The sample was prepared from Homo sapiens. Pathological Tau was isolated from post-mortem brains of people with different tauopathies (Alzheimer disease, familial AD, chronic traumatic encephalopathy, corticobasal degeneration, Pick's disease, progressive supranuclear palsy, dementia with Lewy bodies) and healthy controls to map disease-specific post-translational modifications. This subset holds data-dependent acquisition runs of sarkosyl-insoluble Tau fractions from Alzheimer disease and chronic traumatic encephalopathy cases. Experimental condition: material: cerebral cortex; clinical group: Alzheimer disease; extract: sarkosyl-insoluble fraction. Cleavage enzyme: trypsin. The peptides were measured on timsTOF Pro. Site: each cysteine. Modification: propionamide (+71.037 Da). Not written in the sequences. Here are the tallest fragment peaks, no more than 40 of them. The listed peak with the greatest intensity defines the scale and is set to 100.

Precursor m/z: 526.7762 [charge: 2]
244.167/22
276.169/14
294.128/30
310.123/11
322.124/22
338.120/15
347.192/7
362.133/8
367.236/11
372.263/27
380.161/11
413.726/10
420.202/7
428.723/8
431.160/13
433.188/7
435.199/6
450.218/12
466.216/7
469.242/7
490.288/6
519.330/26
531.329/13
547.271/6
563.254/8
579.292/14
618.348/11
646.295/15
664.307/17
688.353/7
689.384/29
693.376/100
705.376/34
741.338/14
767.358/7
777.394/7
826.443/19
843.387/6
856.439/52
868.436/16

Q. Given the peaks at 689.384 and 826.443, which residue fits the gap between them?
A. The gap amounts to 137.059; the matching residue is histidine (H) at residue mass 137.059.

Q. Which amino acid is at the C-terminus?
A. K, that is, lysine.

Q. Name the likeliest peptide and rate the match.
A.
1) PEHAQTLEK, probability 0.99

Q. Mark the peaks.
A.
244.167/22 [n/a]
276.169/14 [n/a]
294.128/30 [n/a]
310.123/11 [n/a]
322.124/22 [n/a]
338.120/15 [n/a]
347.192/7 [n/a]
362.133/8 [n/a]
367.236/11 [n/a]
372.263/27 [n/a]
380.161/11 [n/a]
413.726/10 [y7²⁺]
420.202/7 [n/a]
428.723/8 [n/a]
431.160/13 [n/a]
433.188/7 [n/a]
435.199/6 [b4]
450.218/12 [n/a]
466.216/7 [n/a]
469.242/7 [y8-H2O²⁺]
490.288/6 [y4]
519.330/26 [n/a]
531.329/13 [n/a]
547.271/6 [n/a]
563.254/8 [b5]
579.292/14 [n/a]
618.348/11 [y5]
646.295/15 [b6-H2O]
664.307/17 [b6]
688.353/7 [n/a]
689.384/29 [y6]
693.376/100 [n/a]
705.376/34 [n/a]
741.338/14 [n/a]
767.358/7 [n/a]
777.394/7 [b7]
826.443/19 [y7]
843.387/6 [n/a]
856.439/52 [n/a]
868.436/16 [n/a]

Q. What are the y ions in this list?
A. y4, y5, y6 and y7.